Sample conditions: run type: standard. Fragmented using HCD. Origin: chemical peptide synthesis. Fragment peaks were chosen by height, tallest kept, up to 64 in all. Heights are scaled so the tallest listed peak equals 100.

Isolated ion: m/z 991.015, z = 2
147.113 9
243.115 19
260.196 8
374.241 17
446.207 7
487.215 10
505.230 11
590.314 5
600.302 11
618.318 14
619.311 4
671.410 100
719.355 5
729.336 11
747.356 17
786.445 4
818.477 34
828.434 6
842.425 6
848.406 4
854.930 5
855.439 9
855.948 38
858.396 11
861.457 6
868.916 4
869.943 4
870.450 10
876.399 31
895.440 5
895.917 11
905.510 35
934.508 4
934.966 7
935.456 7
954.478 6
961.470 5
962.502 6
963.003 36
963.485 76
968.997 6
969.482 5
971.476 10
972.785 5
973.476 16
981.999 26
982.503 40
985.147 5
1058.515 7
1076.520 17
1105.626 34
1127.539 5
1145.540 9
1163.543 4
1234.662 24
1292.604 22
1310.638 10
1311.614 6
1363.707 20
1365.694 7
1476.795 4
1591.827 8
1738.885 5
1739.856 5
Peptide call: ELFDLEEISSFPSLNIK
Conf.: 0.99
Also possible: none found
Molecular formula: C91H141N19O30 | Matched intensity: 62% | Bonds covered: 12 of 16 | Stretches of unproven order: E1-L2, I8-S9, P12-L14
Peaks accounted for:
147.113  y1 +K
260.196  y2 +I
374.241  y3 +N
671.410  y6 +PSL
818.477  y7 +F
905.510  y8 +S
1105.626  y10 +IS
1234.662  y11 +E
1363.707  y12 +E
1476.795  y13 +L
1591.827  y14 +D
1738.885  y15 +F
869.943  y15^2
505.230  b4
618.318  b5 +L
747.356  b6 +E
876.399  b7 +E
1076.520  b9 +IS
1163.543  b10 +S
487.215  b4-18
600.302  b5-18
729.336  b6-18
858.396  b7-18
971.476  b8-18
1058.515  b9-18
1145.540  b10-18
1292.604  b11-18
590.314  a5
848.406  a7
981.999  precursor-18^2
982.503  precursor-17^2